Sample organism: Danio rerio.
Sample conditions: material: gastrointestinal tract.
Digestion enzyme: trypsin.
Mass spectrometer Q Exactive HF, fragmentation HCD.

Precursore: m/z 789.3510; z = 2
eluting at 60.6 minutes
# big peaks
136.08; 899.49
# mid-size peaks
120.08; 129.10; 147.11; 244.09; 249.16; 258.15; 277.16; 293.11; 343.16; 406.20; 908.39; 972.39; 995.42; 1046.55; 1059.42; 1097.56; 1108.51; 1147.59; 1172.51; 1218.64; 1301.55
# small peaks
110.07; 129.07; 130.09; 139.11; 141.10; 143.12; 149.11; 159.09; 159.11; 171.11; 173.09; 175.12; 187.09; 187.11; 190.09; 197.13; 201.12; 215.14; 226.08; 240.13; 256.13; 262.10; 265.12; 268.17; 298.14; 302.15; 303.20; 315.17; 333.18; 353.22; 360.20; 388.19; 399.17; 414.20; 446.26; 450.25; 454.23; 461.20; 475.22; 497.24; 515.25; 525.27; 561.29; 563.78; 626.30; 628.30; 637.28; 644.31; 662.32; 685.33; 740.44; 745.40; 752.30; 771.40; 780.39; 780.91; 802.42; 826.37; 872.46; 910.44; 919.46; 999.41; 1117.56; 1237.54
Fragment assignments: 136.08 = immonium Y, 159.09 = immonium W, 175.12 = y1+, 240.13 = internal-LSG-H2O, 249.16 = a2+, 258.15 = internal-LSG, 277.16 = b2+, 406.20 = b3+, 637.28 = y4+, 752.30 = y5+, 908.39 = y7-CH4SO+, 972.39 = y7+, 995.42 = y8-CH4SO+, 1059.42 = y8+, 1108.51 = y9-CH4SO+, 1172.51 = y9+, 1301.55 = y10+
Candidate: IYELSGYDEM(ox)WR
Match probability: 99%
Modifications: oxidation on M10
Monoisotopic mass: 1576.6868 Da
Error: +0.4 ppm
Cleavages seen: 7 of 11
Protein's organism: Danio rerio
Precursor neutral mass: 1576.687 Da
Residues the ladder does not order: I1-Y2, G6-Y7, E9-W11
Likely also present: SSSVATFPGLADAVEK, charge 2, m/z 789.91; its peaks: 147.11 = y1+, 262.10 = b3+, 446.26 = y4+, 561.29 = y5+, 899.49 = y9+, 1046.55 = y10+, 1147.59 = y11+, 1218.64 = y12+